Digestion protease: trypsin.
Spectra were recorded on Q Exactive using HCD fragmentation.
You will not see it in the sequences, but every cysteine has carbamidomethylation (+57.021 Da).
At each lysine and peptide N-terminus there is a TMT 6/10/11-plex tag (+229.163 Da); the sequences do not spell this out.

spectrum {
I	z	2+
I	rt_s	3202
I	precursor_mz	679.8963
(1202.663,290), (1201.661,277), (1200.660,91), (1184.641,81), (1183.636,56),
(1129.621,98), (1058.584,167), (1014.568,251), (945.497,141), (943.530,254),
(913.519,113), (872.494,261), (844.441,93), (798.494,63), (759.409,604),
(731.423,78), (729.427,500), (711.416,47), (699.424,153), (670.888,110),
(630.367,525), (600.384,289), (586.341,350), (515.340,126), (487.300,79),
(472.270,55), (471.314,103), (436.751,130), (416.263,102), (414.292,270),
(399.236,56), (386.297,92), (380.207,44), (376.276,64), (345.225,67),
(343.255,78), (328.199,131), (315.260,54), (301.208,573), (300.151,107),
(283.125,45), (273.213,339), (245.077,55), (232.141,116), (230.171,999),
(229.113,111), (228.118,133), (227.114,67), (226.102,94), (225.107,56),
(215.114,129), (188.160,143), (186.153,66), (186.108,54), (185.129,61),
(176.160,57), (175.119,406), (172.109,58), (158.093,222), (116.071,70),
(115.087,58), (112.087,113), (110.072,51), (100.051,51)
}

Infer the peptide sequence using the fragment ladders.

The neutral mass is 1357.778 Da for the 2+ precursor at m/z 679.8963.

The y-ion series, read from the C-terminus, with a start of 19.018 (water plus a proton):
y1 175.119: +156.101 = R
y2 232.141: +57.022 = G
y3 345.225: +113.084 = L/I
y4 416.263: +71.038 = A
y5 487.300: +71.037 = A
y6 600.384: +113.084 = L/I
y7 729.427: +129.043 = E
y9 945.497: +216.070 = a mass that would fit D + T, or E + S
y10 1058.584: +113.087 = L/I
From the final y ion to the full peptide (MH+): 300.20 = A with the terminal +229.16

b ladder as read from the N-terminus, with a proton (1.007) as the base:
b1 301.208: +300.201 = A with the terminal +229.16
b2 414.292: +113.084 = L/I
b3 515.340: +101.048 = T
b4 630.367: +115.027 = D
b5 759.409: +129.042 = E
b6 872.494: +113.085 = L/I
b7 943.530: +71.036 = A
b8 1014.568: +71.038 = A
How far from the last b ion to MH+ minus water? 326.21 = unidentified residues

Match: ALTDELAALGR, calculated mass 1357.777 Da. The ladders do not distinguish L from I.

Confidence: 99%
Matched peaks: 230.17 whole tag, 759.41 b5, 301.21 b1, 630.37 b4, 729.43 y7, 175.12 y1, 273.21 a1, 600.38 y6, 414.29 b2, 872.49 b6, 943.53 b7, 1014.57 b8, 158.09 y1-NH3, 1058.58 y10, 945.50 y9, 328.20 y3-NH3, 215.11 y2-NH3, 515.34 b3, 232.14 y2, 112.09 immonium R-NH3, 670.89 parent-H2O²⁺, 416.26 y4, 386.30 a2, 487.30 y5, 345.23 y3, 185.13 internal-LA, 399.24 y4-NH3, 245.08 internal-DE, 711.42 y7-H2O